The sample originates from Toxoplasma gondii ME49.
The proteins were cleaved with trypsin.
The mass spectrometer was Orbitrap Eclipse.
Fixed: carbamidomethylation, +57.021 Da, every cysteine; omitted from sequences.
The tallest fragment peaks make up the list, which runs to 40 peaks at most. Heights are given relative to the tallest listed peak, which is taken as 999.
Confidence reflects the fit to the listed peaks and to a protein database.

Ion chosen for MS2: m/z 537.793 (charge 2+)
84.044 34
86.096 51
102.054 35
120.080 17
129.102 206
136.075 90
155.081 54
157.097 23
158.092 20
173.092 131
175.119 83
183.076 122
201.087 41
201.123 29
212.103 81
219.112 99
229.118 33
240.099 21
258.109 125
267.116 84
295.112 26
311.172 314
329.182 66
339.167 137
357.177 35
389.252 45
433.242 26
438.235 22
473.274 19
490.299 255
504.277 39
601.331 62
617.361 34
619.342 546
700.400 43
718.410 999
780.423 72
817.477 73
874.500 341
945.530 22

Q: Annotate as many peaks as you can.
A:
175.119	y1 +R
389.252	y3 +TL
490.299	y4 +T
619.342	y5 +E
718.410	y6 +V
817.477	y7 +V
874.500	y8 +G
945.530	y9 +A
473.274	y9++
201.087	b2 +EA
258.109	b3 +G
357.177	b4 +V
158.092	y1-NH3
601.331	y5-H2O
700.400	y6-H2O
183.076	b2-H2O
240.099	b3-H2O
339.167	b4-H2O
438.235	b5-H2O
102.054	a1
173.092	a2
329.182	a4
129.102	internal GV-CO
157.097	internal GV
201.123	internal VE-CO
229.118	internal VE
84.044	imm. E-H2O
86.096	imm. L/I

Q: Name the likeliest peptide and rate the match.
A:
1. EAGVVETTLR	99%
Probably mixed in: YMYLAAQSK [z=2] - b2 295.112, y4 433.242, y5 504.277, y6 617.361, y7 780.423